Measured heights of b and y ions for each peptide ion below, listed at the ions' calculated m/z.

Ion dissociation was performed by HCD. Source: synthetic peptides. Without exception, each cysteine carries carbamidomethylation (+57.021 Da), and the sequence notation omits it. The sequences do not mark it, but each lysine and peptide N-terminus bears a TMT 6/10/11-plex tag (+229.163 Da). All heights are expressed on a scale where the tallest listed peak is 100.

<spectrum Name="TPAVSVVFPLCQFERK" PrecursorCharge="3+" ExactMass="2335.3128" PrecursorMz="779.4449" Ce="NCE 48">
<mass>331.218 376.276 685.408 499.308 598.376 784.477 532.377 1306.714 883.545 653.861 266.692 1096.577 919.513 1453.782 727.395 548.792 605.334 1552.851</mass>
<i>100 60 46 39 28 17 11 11 8 7 6 6 4 4 3 2 2 2</i>
<annotation>"b1" "y1" "b5" "b3" "b4" "b6" "y2" "y8" "b7" "y8^2+" "y2^2+" "y6" "y13^2+" "y9" "y9^2+" "y6^2+" "y7^2+" "y10"</annotation>
</spectrum>

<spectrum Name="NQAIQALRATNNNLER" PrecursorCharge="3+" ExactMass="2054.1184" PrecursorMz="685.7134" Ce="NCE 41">
<mass>175.119 543.309 472.272 656.393 762.926 819.947 344.213 784.451 931.459 705.904 855.489 860.422 304.162 562.841 759.374 856.464 941.011 645.331 417.246 792.434 531.289 636.344 648.883 968.573 600.826 700.374 756.916 598.359 876.489</mass>
<i>100 90 58 43 29 28 26 25 24 19 16 14 9 9 9 9 9 7 6 6 5 4 4 4 3 3 3 2 2</i>
<annotation>"y1" "b3" "b2" "b4" "b12^2+" "b13^2+" "b1" "b5" "y8" "b11^2+" "b6" "y7" "y2" "b8^2+" "y6" "y15^2+" "b15^2+" "y5" "y3" "y14^2+" "y4" "y11^2+" "b10^2+" "b7" "y10^2+" "y12^2+" "y13^2+" "b9^2+" "b14^2+"</annotation>
</spectrum>

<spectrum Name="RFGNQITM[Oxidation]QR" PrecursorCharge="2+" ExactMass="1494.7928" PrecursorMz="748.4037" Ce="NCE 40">
<mass>175.119 386.271 416.735 303.178 832.463 523.801 473.277 704.404 945.547 590.361</mass>
<i>100 39 39 30 30 26 17 17 17 4</i>
<annotation>"y1" "b1" "b5^2+" "y2" "b5" "b7^2+" "b6^2+" "b4" "b6" "b3"</annotation>
</spectrum>

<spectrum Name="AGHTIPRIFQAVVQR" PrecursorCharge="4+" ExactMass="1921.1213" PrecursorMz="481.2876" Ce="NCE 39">
<mass>607.362 358.229 248.147 402.246 298.671 175.119 495.288 714.428 501.314 572.352 663.904 303.178 675.896 481.790 120.081 301.207 596.335 611.867 711.414 700.410 847.478 960.562 408.247 450.933 709.419 355.213 538.332 558.835 201.627 321.529 760.949</mass>
<i>100 43 39 33 28 24 22 18 17 17 14 12 11 9 8 8 8 7 7 5 5 5 3 3 3 2 2 2 1 1 1</i>
<annotation>"y10^2+" "b2" "b3^2+" "y3" "b4^2+" "y1" "b3" "y12^2+" "y4" "y5" "y11^2+" "y2" "b10^2+" "b7^2+" "F immonium" "b1" "b4" "b9^2+" "b11^2+" "y6" "y7" "y8" "b9^3+" "b10^3+" "b5" "b5^2+" "b8^2+" "y9^2+" "y3^2+" "b7^3+" "b12^2+"</annotation>
</spectrum>

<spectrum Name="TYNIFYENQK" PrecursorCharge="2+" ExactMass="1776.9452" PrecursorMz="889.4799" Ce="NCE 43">
<mass>608.324 331.218 721.408 376.276 494.281 868.477 618.377 504.334 747.420 910.483 1031.540 1160.583 1057.552</mass>
<i>100 53 34 33 32 25 18 17 13 13 6 6 5</i>
<annotation>"b3" "b1" "b4" "y1" "b2" "b5" "y3" "y2" "y4" "y5" "b6" "b7" "y6"</annotation>
</spectrum>

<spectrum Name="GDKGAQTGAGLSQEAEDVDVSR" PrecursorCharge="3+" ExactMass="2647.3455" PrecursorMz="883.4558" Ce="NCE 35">
<mass>651.364 361.219 575.315 707.906 622.854 1234.555 587.335 890.421 508.300 751.422 402.219 1019.464 879.973 1037.526 558.824 175.119 690.342 815.452 1404.660 1144.574 819.384 1147.523 444.271 1124.074 476.246 1237.624 915.492 1015.594 1532.719 262.151 980.013 1301.721 1347.639 887.535 1244.700 1173.663 1475.697 1633.766 1116.641 380.242 408.753 816.498 1414.805 287.192 1087.061 759.477 1181.588 1194.108 1501.838 1761.825 1889.884</mass>
<i>100 68 57 51 48 48 45 41 36 31 30 28 26 26 24 21 20 20 19 17 15 15 14 14 12 12 11 11 11 10 8 8 8 7 7 6 6 6 5 4 4 4 4 3 3 2 2 2 2 1 1</i>
<annotation>"b10^2+" "y3" "y5" "b11^2+" "b9^2+" "y11" "b8^2+" "y8" "b6^2+" "b12^2+" "b2" "y9" "b14^2+" "b17^2+" "b7^2+" "y1" "y6" "b13^2+" "y13" "b19^2+" "y7" "y10" "b5^2+" "y20^2+" "y4" "b21^2+" "b15^2+" "b6" "y15" "y2" "b16^2+" "b10" "y12" "b5" "b9" "b8" "y14" "y16" "b7" "b3^2+" "b4^2+" "b4" "b11" "b1" "b18^2+" "b3" "y21^2+" "b20^2+" "b12" "y17" "y19"</annotation>
</spectrum>

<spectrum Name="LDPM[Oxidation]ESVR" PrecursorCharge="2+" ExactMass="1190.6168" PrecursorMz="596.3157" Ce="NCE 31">
<mass>458.281 734.350 175.119 361.219 343.254 831.412 918.444 1017.512 849.377 702.369 490.262</mass>
<i>100 45 21 9 7 4 4 4 3 2 1</i>
<annotation>"b2" "y6" "y1" "y3" "b1" "b5" "b6" "b7" "y7" "b4" "y4"</annotation>
</spectrum>

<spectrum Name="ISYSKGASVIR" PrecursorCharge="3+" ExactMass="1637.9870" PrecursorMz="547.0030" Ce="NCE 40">
<mass>175.119 626.869 648.877 343.254 583.353 676.403 732.945 430.286 602.362 605.361 519.323 523.830 593.350 288.203 474.303 545.341 680.382 387.271 480.314 1252.730 1046.652 1296.747</mass>
<i>100 75 39 30 24 24 17 14 11 10 9 9 7 5 4 4 4 3 3 2 1 1</i>
<annotation>"y1" "b8^2+" "y10^2+" "b1" "b7^2+" "b9^2+" "b10^2+" "b2" "y6" "y9^2+" "b5^2+" "y8^2+" "b3" "y2" "y4" "y5" "b4" "y3" "y7^2+" "b8" "y8" "y10"</annotation>
</spectrum>

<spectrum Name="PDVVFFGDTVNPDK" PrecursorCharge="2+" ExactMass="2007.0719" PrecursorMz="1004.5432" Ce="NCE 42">
<mass>442.250 376.276 541.318 588.355 640.387 787.455 702.398 1106.572 491.303 934.524 902.514 1207.620</mass>
<i>100 53 33 21 20 9 6 5 3 3 2 1</i>
<annotation>"b2" "y1" "b3" "y3" "b4" "b5" "y4" "b8" "y2" "b6" "y6" "b9"</annotation>
</spectrum>

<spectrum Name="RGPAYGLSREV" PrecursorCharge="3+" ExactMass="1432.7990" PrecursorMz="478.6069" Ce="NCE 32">
<mass>660.367 594.346 472.779 490.262 516.295 823.431 416.237 222.150 306.195 603.346 387.727 193.639 118.086 403.230 894.468 991.521 412.219 270.676 386.271 611.383 1048.542 302.177 247.129 831.467</mass>
<i>100 86 62 53 35 31 26 25 22 22 21 18 13 12 9 9 8 5 4 4 4 3 2 2</i>
<annotation>"y6" "b9^2+" "b7^2+" "y4" "b8^2+" "y7" "b6^2+" "b2^2+" "b4^2+" "y5" "b5^2+" "b1^2+" "y1" "y3" "y8" "y9" "y7^2+" "b3^2+" "b1" "b4" "y10" "y5^2+" "y2" "b6"</annotation>
</spectrum>